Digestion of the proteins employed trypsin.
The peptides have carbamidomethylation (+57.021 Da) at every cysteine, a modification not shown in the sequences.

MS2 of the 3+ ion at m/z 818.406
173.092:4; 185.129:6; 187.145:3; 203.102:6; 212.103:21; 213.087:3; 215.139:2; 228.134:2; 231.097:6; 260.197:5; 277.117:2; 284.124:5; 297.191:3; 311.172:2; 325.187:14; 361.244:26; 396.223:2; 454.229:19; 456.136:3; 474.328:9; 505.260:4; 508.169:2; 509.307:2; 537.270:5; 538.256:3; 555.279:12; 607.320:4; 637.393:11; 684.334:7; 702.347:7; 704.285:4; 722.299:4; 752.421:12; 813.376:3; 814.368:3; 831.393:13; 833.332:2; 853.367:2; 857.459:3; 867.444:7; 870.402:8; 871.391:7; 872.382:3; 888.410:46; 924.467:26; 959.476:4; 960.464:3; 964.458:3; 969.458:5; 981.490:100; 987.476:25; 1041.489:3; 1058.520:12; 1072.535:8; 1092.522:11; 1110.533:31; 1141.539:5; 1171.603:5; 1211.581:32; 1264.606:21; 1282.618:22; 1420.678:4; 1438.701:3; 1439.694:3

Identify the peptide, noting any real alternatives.
AIPNIETFEGVATEGGDDYITLK
Assignment confidence: high

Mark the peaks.
981.49: y9, 1211.58: y11, 1110.53: y10, 361.24: y3, 924.47: y8, 1282.62: y12, 1264.61: y12-H2O, 212.10: internal-PN, 454.23: y8-NH3^2, 325.19: internal-IPN, 752.42: y6, 555.28: internal-PNIET, 637.39: y5, 1092.52: y10-H2O, 474.33: y4, 1072.54: b10, 867.44: y7, 702.35: internal-PNIETF, 203.10: internal-ET-CO, 231.10: internal-ET, 185.13: b2, 260.20: y2, 1171.60: b11, 173.09: internal-AT, 213.09: internal-ET-H2O, 187.15: internal-IT-CO, 1439.69: y14 M+1, 1438.70: y14, 964.46: y9-NH3, 228.13: internal-NI, 396.22: b4, 277.12: internal-FE, 215.14: internal-IT, 509.31: b5

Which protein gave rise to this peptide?
26S proteasome regulatory subunit 6B homolog (SMACR_03700, A0A8S9A389), residues 23 to 45.

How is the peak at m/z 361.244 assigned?
Ion y3 is the peak at m/z 361.244: the last 3 residues (TLK), charge 1+.